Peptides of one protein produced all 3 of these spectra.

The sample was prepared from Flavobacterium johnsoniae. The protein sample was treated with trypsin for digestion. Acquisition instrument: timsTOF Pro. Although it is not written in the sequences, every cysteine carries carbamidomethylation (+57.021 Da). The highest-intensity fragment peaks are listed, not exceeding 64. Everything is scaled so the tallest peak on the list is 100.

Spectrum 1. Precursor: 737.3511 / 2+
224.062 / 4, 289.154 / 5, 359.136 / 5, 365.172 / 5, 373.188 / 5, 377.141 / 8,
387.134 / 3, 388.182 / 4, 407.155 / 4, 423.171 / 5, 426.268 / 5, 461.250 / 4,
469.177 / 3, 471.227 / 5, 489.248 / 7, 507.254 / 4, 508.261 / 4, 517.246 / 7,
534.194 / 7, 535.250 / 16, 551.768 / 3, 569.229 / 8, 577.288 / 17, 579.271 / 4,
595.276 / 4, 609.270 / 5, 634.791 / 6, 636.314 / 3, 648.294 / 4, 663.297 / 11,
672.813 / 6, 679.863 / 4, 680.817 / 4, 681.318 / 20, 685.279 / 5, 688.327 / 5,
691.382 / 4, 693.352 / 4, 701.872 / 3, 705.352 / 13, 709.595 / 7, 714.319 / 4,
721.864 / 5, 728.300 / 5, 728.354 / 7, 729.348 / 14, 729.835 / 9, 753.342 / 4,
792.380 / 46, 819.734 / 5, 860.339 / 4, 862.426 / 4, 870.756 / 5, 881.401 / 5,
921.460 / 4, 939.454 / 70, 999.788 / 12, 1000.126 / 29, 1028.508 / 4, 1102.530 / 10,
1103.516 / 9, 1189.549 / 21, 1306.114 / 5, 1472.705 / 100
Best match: LGNSYFSQSSDLR
P(correct): 99%
Not ruled out: none found
Assigned peaks: {"939.454": "y8", "792.380": "y7", "1189.549": "y10", "577.288": "y5", "535.250": "b5", "705.352": "y6", "1102.530": "y9", "728.354": "precursor-H2O 2+", "517.246": "b5-H2O", "688.327": "y6-NH3", "595.276": "y10 2+", "680.817": "y12 2+", "507.254": "a5", "388.182": "y7-NH3 2+", "921.460": "y8-H2O", "551.768": "y9 2+"}

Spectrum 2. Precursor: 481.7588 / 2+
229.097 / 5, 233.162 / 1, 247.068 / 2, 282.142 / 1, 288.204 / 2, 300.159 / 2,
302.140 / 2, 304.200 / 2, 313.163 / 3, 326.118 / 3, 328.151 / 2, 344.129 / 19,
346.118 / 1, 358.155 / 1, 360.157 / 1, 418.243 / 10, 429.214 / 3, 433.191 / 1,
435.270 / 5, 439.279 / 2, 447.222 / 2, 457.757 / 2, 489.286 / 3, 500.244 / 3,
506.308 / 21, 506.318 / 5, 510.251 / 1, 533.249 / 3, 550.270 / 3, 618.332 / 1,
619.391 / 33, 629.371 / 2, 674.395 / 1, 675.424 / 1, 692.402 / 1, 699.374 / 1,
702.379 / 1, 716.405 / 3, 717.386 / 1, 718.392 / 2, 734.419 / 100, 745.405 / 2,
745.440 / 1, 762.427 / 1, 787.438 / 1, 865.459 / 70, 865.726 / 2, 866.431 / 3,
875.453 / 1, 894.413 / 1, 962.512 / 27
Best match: PMDLAFLR
P(correct): 99%
Not ruled out: none found
Assigned peaks: {"734.419": "y6", "865.459": "y7", "619.391": "y5", "962.512": "precursor", "506.308": "y4", "344.129": "b3", "418.243": "y3-NH3", "435.270": "y3", "229.097": "b2", "716.405": "y6-H2O", "489.286": "y4-NH3", "326.118": "b3-H2O", "447.222": "int(DLAF)", "288.204": "y2", "717.386": "y6-NH3", "360.157": "int(MDL)"}

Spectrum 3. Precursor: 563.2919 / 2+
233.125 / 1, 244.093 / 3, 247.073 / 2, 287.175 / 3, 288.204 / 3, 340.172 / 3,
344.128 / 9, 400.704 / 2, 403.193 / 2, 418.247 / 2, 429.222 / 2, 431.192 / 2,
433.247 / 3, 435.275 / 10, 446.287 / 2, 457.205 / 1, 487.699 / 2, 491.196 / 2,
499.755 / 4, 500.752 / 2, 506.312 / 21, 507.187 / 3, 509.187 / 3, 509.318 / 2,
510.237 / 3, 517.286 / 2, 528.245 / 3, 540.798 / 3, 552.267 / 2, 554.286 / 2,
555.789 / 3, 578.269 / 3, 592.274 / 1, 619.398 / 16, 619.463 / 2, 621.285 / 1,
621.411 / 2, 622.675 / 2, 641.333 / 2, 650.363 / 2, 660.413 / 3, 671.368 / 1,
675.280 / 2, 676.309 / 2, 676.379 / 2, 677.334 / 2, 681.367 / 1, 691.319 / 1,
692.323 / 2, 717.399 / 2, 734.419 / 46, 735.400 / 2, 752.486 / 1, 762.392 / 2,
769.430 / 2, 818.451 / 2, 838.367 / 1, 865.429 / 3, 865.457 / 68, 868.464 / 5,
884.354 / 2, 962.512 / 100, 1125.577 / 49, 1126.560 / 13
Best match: YPMDLAFLR
P(correct): 99%
Not ruled out: none found
Assigned peaks: {"962.512": "y8", "865.457": "y7", "1125.577": "precursor", "734.419": "y6", "506.312": "y4", "619.398": "y5", "435.275": "y3", "344.128": "int(PMD)", "528.245": "int(PMDLA)", "288.204": "y2", "507.187": "b4", "247.073": "int(MD)", "418.247": "y3-NH3", "554.286": "precursor-H2O 2+", "717.399": "y6-NH3", "233.125": "a2", "838.367": "b7", "691.319": "b6"}

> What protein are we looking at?
Calcineurin-like phosphoesterase (SAMN05444388_102505, A0A1M5JGP1).

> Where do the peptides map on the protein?
YPMDLAFLR (691-699), PMDLAFLR (692-699), LGNSYFSQSSDLR (1155-1167).

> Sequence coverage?
22 out of 1243 residues (2%).